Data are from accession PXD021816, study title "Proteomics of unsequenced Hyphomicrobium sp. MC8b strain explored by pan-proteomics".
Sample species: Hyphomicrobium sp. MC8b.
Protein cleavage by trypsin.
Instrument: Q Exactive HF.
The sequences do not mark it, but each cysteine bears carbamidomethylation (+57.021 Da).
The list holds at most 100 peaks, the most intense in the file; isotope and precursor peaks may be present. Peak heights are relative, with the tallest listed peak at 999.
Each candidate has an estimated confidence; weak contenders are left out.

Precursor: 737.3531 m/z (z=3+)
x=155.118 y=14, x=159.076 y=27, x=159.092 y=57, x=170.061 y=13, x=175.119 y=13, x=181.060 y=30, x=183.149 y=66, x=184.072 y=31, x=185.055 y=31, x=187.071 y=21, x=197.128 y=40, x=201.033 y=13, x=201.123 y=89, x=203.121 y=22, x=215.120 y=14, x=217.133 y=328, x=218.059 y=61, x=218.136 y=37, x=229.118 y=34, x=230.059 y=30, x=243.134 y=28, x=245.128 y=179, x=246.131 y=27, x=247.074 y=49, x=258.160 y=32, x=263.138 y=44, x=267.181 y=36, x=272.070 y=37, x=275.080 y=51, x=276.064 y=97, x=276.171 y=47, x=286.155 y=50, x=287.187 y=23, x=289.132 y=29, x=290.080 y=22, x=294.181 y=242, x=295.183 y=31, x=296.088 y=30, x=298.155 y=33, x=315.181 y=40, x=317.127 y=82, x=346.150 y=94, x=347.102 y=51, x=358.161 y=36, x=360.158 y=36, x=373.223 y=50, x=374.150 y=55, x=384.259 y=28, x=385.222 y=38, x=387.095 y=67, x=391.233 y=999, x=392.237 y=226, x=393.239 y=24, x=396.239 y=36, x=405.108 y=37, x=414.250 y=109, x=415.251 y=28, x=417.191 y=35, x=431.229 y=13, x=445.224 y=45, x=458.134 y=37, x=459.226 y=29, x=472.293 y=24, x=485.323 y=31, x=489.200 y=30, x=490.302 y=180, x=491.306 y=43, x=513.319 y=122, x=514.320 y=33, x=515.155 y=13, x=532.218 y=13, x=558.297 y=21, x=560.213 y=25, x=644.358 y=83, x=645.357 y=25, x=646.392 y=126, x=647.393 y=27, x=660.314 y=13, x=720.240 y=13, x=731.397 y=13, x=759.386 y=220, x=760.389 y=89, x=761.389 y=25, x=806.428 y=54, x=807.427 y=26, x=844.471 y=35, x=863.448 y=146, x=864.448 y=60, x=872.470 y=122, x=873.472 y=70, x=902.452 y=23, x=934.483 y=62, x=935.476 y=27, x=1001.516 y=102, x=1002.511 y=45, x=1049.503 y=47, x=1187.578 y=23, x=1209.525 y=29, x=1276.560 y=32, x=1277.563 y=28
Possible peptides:
1. KWVVMDIECDAGCGVVPFK [near certain]
Modified residues: only the fixed ones
Error: +0.2 ppm
Share of listed intensity explained: 86%
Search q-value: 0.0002
Precursor neutral mass: 2209.037 Da
Residues the ladder does not order: K1-W2, G14-V15, F18-K19
Matched peaks: 391.233 -> y3 | 217.133 -> internal PF-CO | 294.181 -> y2 | 392.237 -> y3 M+1 | 759.386 -> b6 | 490.302 -> y4 | 245.128 -> internal PF | 863.448 -> y8 | 646.392 -> y6 | 513.319 -> b4 | 872.470 -> b7 | 414.250 -> b3 | 1001.516 -> b8 | 276.064 -> internal CD | 201.123 -> internal DI-CO | 760.389 -> b6 M+1 | 644.358 -> b5 | 317.127 -> internal CGV | 873.472 -> b7 M+1 | 387.095 -> internal ECD-H2O | 934.483 -> y9 | 218.059 -> internal GC | 864.448 -> y8 M+1 | 159.092 -> immonium W | 374.150 -> internal GCGV | 806.428 -> y7 | 347.102 -> internal CDA | 275.080 -> internal GCG | 373.223 -> y3-H2O | 286.155 -> internal WV | 247.074 -> internal MD | 276.171 -> y2-H2O | 1049.503 -> y10 | 1002.511 -> b8 M+1 | 491.306 -> y4 M+1 | 197.128 -> internal VP | 315.181 -> b2 | 385.222 -> internal WVV | 272.070 -> internal EC-H2O | 405.108 -> internal ECD | 218.136 -> internal PF-CO M+1 | 396.239 -> b3-H2O | 358.161 -> internal DIE | 360.158 -> internal MDI | 844.471 -> a7 | 229.118 -> internal DI | 514.320 -> b4 M+1 | 298.155 -> b2-NH3 | 258.160 -> internal WV-CO | 1276.560 -> b10 | 295.183 -> y2 M+1 | 485.323 -> a4 | 489.200 -> internal MDIE | 459.226 -> y9-NH3++ | 1277.563 -> b10 M+1 | 415.251 -> b3 M+1 | 243.134 -> internal IE | 159.076 -> internal DA-CO | 246.131 -> internal PF M+1 | 647.393 -> y6 M+1 | 807.427 -> y7 M+1 | 645.357 -> b5 M+1 | 761.389 -> b6 M+2 | 472.293 -> y4-H2O | 393.239 -> y3 M+2 | 287.187 -> a2 | 290.080 -> internal EC | 187.071 -> internal DA